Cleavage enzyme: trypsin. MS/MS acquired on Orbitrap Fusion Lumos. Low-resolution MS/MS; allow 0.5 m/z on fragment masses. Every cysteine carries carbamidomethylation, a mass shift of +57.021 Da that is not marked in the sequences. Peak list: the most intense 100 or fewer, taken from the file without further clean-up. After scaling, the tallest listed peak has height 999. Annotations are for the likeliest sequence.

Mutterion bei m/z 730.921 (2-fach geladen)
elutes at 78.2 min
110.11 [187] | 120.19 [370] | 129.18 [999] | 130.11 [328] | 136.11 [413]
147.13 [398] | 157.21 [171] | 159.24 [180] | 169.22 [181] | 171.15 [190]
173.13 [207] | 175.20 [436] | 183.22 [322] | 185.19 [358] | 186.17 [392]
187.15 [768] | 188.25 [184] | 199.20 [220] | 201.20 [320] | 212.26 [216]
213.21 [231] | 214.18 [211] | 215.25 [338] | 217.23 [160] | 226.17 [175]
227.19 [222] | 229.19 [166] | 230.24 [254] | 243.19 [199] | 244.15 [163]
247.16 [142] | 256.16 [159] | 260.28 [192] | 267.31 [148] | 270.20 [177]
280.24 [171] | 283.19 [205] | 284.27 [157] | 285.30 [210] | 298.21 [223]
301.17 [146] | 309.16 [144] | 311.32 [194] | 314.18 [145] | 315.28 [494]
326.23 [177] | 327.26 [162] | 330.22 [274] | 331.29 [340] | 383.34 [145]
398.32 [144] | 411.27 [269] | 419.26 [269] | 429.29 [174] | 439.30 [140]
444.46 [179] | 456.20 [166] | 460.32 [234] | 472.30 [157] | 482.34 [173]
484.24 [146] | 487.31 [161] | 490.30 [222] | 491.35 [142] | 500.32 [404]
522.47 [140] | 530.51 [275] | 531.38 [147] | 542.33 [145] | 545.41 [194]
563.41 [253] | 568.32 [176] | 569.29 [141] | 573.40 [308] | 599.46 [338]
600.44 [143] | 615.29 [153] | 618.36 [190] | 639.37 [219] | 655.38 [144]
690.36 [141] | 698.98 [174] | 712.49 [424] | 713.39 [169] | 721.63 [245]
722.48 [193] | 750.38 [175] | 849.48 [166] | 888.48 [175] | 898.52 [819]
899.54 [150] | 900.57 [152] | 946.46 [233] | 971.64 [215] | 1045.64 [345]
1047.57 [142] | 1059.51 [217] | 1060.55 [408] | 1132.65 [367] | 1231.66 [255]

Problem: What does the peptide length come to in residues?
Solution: 13 residues.

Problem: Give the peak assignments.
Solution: 147.13: y1 +K, 260.28: y2 +L, 331.29: y3 +A, 460.32: y4 +E, 573.40: y5 +I, 898.52: y8 +PID, 1045.64: y9 +F, 1132.65: y10 +S, 1231.66: y11 +V, 230.24: b2 +KT, 563.41: b5 +VSF, 888.48: b8 +PID, 129.18: y1-H2O, 243.19: y2-NH3, 212.26: b2-H2O, 213.21: b2-NH3, 311.32: b3-H2O, 398.32: b4-H2O, 545.41: b5-H2O, 301.17: a3, 120.19: immonium F, 899.54: y8 13C

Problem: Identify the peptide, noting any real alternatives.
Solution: KTVSFPIDIEALK - 99%

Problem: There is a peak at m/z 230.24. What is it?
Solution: The peak at m/z 230.24 belongs to b2, i.e. the first 2 residues (KT), charge 1+.

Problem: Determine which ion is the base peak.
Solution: You are looking at y1-H2O at m/z 129.18, which corresponds to the last residue (K), charge 1+ after loss of water.

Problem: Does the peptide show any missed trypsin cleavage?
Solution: Yes; the enzyme missed 1, after K1.